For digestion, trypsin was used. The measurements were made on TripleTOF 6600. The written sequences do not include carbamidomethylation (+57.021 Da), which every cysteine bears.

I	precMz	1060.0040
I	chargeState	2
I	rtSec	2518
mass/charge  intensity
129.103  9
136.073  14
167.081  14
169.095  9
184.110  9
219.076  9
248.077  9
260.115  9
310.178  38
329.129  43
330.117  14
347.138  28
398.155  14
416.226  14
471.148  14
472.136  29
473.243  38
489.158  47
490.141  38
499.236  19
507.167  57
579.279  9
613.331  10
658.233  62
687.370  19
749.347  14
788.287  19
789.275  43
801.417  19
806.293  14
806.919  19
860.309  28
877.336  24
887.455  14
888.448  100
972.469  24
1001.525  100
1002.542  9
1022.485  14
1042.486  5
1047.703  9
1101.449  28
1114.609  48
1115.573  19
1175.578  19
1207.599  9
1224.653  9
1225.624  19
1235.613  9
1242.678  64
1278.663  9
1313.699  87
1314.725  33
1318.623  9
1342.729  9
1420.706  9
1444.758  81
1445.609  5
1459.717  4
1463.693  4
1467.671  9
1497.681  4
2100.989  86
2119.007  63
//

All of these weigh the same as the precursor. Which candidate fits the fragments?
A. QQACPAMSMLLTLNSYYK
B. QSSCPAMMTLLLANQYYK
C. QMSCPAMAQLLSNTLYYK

Choice C (QMSCPAMAQLLSNTLYYK).

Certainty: 99%
Marked peaks: 129.103 [y1-H2O]; 136.073 [immonium Y]; 169.095 [PA internal]; 310.178 [y2]; 329.129 [b3-H2O]; 330.117 [b3-NH3]; 347.138 [b3]; 473.243 [y3]; 489.158 [b4-H2O]; 490.141 [b4-NH3]; 499.236 [PAMAQ internal]; 507.167 [b4]; 613.331 [y10-NH3++]; 658.233 [b6-NH3]; 687.370 [y5]; 788.287 [b7-H2O]; 789.275 [b7-NH3]; 801.417 [y6]; 806.293 [b7]; 806.919 [y14++]; 860.309 [b8-NH3]; 877.336 [b8]; 888.448 [y7]; 1001.525 [y8]; 1101.449 [b10-NH3]; 1114.609 [y9]; 1224.653 [y10-H2O]; 1225.624 [y10-NH3]; 1242.678 [y10]; 1313.699 [y11]; 1444.758 [y12]; 2119.007 [p]